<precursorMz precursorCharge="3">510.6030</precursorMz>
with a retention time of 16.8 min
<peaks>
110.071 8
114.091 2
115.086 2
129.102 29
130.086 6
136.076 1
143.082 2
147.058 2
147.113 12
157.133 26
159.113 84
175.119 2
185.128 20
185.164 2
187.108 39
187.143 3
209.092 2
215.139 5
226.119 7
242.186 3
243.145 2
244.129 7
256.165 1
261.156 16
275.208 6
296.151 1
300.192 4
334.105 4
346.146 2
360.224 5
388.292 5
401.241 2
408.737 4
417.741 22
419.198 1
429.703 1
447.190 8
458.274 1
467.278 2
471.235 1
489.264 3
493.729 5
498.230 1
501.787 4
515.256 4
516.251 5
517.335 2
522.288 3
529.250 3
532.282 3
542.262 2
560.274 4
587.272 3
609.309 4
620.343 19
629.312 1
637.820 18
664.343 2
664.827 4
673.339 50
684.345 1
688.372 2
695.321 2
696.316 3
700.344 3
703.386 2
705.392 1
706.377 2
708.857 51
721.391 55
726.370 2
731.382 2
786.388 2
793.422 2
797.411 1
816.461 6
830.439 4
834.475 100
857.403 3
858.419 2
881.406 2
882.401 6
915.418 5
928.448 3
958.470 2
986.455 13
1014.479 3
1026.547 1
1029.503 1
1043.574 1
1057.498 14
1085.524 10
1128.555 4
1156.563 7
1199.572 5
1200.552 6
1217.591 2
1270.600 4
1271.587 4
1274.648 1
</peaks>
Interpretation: IAAGC[Propionamide]GRPLMEVNK (fairly high)
Modifications: propionamide on C5; Molecular formula: C64H112N20O19S2; Share of listed intensity explained: 32%; From protein: Signal recognition particle protein (ffh, B2UPS9); Protein positions: 400-413; Species: Akkermansia muciniphila
Explained peaks:
ion	m/z
y13++	708.857
y12++	673.339
y1-H2O	129.102
a2	157.133
b2	185.128
y11++	637.820
y2	261.156
y1	147.113
y2-NH3	244.129
y1-NH3	130.086
y3	360.224
y10++	609.309
y7	830.439
y12-NH3++	664.827
y9++	522.288
y4	489.264
y2-H2O	243.145
b8	797.411
b3	256.165
y9-NH3	1026.547
y9	1043.574
y11-NH3++	629.312
y11	1274.648

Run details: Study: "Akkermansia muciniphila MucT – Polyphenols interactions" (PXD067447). The sample was sourced from Akkermansia muciniphila ATCC BAA-835. Conditions of this sample: strain: MucT (ATCC BAA-835); material: cells; medium: basal medium; treatment: vehicle control; time: 21 h. Enzyme: trypsin. Fragmentation by HCD; spectra measured on Orbitrap Exploris 480.